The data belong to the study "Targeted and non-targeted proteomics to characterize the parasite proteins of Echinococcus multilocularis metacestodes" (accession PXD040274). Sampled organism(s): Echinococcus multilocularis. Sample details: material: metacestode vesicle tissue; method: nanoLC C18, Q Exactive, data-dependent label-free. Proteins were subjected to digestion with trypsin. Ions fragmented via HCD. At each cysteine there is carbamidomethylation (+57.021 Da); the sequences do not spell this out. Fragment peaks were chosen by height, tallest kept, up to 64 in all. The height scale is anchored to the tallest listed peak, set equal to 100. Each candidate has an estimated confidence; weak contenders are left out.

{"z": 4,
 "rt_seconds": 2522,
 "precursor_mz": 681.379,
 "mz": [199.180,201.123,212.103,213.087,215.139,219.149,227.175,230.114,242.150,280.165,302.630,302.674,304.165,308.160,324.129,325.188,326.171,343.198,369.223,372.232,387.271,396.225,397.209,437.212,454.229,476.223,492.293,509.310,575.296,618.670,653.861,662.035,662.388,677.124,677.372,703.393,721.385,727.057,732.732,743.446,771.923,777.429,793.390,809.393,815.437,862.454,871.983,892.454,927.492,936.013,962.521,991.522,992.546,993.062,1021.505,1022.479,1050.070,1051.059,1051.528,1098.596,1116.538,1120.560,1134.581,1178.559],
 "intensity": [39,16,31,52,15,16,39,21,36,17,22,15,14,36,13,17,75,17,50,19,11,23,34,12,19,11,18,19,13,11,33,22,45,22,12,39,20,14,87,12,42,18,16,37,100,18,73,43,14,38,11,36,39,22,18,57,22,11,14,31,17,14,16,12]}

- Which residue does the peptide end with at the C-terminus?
  R, that is, arginine.

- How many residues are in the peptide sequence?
  24 amino acid residues.

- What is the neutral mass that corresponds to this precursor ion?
  2721.487 Da, from (m/z − 1.00728) × 4.

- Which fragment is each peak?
  387.27 y3 +LVR; 743.45 y6 +RAE; 372.23 y6++; 653.86 y11++; 703.39 y12++ +V; 771.92 y13++ +H; 815.44 y14++ +S; 871.98 y15++ +L; 936.01 y16++ +Q; 992.55 y17++ +L; 662.04 y17+++; 1050.07 y18++ +D; 1098.60 y19++ +P; 732.73 y19+++; 230.11 b2 +QT; 343.20 b3 +L; 927.49 y16-NH3++; 212.10 b2-H2O; 213.09 b2-NH3; 325.19 b3-H2O; 326.17 b3-NH3; 396.23 b4-H2O; 397.21 b4-NH3; 509.31 b5-H2O; 721.39 b7-H2O; 962.52 b9-H2O; 677.12 p-NH3++++; 201.12 internal LS; 215.14 internal TL; 242.15 internal LQ; 454.23 internal PDLQ; 677.37 p-NH3++++ iso1

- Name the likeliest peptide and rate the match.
  QTLALPDLQLSHVTVFTDRAELVR
Est. probability: 0.99